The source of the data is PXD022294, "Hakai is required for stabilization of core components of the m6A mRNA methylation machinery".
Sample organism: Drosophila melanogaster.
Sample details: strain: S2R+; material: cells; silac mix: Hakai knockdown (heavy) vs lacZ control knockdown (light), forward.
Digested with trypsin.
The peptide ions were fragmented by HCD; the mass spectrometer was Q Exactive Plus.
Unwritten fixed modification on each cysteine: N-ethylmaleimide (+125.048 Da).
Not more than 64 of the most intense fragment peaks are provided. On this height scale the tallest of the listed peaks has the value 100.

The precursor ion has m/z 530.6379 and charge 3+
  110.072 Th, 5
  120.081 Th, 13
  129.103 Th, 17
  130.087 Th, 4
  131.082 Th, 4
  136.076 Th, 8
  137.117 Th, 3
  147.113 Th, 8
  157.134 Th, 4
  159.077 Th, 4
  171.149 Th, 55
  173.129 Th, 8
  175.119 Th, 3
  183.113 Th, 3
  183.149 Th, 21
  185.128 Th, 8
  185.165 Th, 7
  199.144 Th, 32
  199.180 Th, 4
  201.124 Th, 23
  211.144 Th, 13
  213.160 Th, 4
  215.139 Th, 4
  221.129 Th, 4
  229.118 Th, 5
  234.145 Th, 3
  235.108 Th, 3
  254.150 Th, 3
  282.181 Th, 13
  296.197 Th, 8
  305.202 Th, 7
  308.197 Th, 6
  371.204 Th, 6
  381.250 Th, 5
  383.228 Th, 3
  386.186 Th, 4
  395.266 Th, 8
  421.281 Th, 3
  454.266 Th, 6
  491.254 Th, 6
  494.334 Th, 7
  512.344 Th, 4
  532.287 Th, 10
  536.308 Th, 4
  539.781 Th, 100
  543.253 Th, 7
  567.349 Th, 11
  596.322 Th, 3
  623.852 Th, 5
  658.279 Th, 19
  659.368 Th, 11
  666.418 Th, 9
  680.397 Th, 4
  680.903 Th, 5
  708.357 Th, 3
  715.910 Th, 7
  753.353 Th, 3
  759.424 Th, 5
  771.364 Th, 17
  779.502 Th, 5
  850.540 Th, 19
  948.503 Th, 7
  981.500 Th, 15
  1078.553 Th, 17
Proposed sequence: VVLSLPPIIN(+0.98)GDHSK [99%]
Modifications: deamidation on N10
Formula: C72H120N18O22
Calculated mass: 1588.8825 Da
Matched intensity: 68%
Bond coverage: 10 of 14
Observed mass: 1588.892 Da
Order taken from the database: L3-S4, P7-I8, G11-D12
What each peak is: 539.781 y10^2, 171.149 a2, 199.144 b2, 201.124 LS internal, 183.149 LP-CO internal, 658.279 y6, 129.103 y1-H2O, 771.364 y7, 1078.553 y10, 981.500 y9, 211.144 LP internal, 147.113 y1, 173.129 LS-CO internal, 494.334 b5-H2O, 543.253 y5, 185.165 VL-CO internal, 491.254 y9^2, 308.197 LPP internal, 371.204 y3, 381.250 b4-H2O, 229.118 IN(+0.98) internal, 110.072 imm. H, 512.344 b5, 213.160 VL internal, 536.308 PPIIN(+0.98) internal, 130.087 y1-NH3, 386.186 y7^2, 596.322 y11^2, 234.145 y2, 235.108 y4-NH3^2, 183.113 LS-H2O internal, 421.281 LPPI internal, 753.353 y7-H2O